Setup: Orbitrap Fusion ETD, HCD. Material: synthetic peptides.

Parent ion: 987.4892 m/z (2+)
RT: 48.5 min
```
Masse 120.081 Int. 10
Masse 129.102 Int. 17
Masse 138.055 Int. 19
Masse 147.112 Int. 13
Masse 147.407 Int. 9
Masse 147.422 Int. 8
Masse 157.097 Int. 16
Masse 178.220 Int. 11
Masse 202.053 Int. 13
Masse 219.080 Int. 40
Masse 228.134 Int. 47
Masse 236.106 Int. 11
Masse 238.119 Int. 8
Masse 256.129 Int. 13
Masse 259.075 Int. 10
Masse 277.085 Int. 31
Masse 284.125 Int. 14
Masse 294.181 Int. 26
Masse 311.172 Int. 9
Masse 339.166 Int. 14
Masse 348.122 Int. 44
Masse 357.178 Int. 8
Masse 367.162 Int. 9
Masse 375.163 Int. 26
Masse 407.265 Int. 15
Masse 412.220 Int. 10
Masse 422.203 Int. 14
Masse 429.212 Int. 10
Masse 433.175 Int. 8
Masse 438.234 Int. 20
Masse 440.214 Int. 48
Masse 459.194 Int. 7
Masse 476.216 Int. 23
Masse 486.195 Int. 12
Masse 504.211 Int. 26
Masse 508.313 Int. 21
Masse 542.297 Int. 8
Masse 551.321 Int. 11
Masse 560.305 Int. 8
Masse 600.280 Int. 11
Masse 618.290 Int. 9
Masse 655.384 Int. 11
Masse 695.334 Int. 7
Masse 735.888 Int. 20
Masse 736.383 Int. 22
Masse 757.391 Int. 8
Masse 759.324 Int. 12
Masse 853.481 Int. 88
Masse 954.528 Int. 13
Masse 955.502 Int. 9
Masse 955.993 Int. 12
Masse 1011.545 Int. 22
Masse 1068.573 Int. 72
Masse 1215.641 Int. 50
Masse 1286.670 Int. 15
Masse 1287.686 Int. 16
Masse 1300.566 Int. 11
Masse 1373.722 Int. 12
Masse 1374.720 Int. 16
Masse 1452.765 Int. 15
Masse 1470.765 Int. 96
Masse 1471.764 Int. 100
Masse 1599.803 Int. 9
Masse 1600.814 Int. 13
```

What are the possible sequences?
GVAM(+15.99)EPSAFGGTPTFTLFK
Chance of being right: 0.99
Could also be: none close

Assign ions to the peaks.
1471.764 (y(14) iso1); 1470.765 (y(14)); 853.481 (y(7)); 1068.573 (y(10)); 1215.641 (y(11)); 440.214 (b(5)-CH4SO); 228.134 (b(3)); 348.122 (internal AM(+15.99)E); 219.080 (internal AM(+15.99)); 277.085 (internal M(+15.99)E); 294.181 (y(2)); 375.163 (b(4)); 504.211 (b(5)); 476.216 (a(5)); 1011.545 (y(9)); 736.383 (y(14) 2+ iso1); 508.313 (y(4)); 735.888 (y(14) 2+); 129.102 (a(2)); 1374.720 (y(13) iso1); 157.097 (b(2)); 1287.686 (y(12) iso1); 1452.765 (y(14)-H2O); 1286.670 (y(12)); 407.265 (y(3)); 256.129 (internal PSA); 1600.814 (y(15) iso1); 954.528 (y(8)); 147.112 (y(1)); 1373.722 (y(13)); 759.324 (b(8)); 486.195 (b(5)-H2O); 655.384 (y(5)); 259.075 (internal M(+15.99)E-H2O); 120.081 (immonium F); 1599.803 (y(15)); 311.172 (b(4)-CH4SO); 357.178 (internal GTPT); 238.119 (internal PSA-H2O); 560.305 (internal PTFTL); 695.334 (b(8)-CH4SO)

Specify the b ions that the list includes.
b2, b3, b4, b5 and b8.

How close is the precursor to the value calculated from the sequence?
The theoretical value, m/z 987.4875, yields a relative error of +1.7 ppm.

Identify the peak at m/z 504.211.
m/z 504.211, ion b(5), the first 5 residues (GVAME), charge 1+.

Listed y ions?
y1, y2, y3, y4, y5, y7, y8, y9, y10, y11, y12, y13, y14 and y15.